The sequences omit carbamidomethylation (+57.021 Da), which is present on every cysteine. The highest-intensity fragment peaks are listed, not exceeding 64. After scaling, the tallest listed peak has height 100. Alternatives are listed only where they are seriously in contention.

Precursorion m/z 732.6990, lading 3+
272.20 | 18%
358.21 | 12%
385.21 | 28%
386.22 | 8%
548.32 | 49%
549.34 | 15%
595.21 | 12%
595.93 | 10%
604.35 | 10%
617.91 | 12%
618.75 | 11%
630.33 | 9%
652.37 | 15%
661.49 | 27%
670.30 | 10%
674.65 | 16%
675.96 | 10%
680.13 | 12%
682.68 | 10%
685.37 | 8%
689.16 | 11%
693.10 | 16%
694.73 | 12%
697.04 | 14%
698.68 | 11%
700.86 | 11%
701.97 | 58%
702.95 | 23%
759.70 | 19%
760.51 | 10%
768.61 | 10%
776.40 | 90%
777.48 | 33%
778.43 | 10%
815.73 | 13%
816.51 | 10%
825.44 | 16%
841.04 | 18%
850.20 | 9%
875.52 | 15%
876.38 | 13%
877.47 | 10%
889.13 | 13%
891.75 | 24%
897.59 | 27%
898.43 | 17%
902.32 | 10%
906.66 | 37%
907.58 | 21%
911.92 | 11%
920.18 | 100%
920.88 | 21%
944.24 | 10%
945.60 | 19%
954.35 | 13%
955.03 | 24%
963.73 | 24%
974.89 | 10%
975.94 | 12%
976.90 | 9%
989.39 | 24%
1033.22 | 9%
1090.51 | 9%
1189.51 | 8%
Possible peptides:
1) [+42.0106]-TTIGTYNEEGVNVDLYIPR (prob. 99%)
PTMs: acetylation on the N-terminus | Molecular formula: C97H150N24O34 | Calculated monoisotopic mass: 2195.0746 Da | Error: +0.2 ppm | Intensity explained: 52% | Backbone bonds with an ion: 10 of 18 | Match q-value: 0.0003 | Protein match: 40S ribosomal protein S21 (TCDM_00667, V5BWF3) | Organism: Trypanosoma cruzi | Precursor neutral mass: 2195.075 Da
Peaks accounted for: y2 (272.20) | b3 (358.21) | y3 (385.21) | y3 M+1 (386.22) | y4 (548.32) | y4 M+1 (549.34) | b11^2 (604.35) | y5 or b12^2 (661.49) | b13-H2O^2 (701.97) | b14^2 (768.61) | y6 (776.40) | y6 M+1 (777.48) | y14^2 (841.04) | y7 (875.52) | y15^2 (891.75) | b16-H2O^2 (897.59) | b16^2 (906.66) | y16^2 (920.18) | y8 (989.39) | b10-H2O (1090.51) | b11-H2O (1189.51)

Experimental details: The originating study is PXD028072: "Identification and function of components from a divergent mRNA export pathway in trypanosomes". The sample derives from Trypanosoma cruzi Dm28c. The protease used was trypsin. Acquired on LTQ Orbitrap XL ETD. MS2 resolution: low (0.5 m/z tolerance).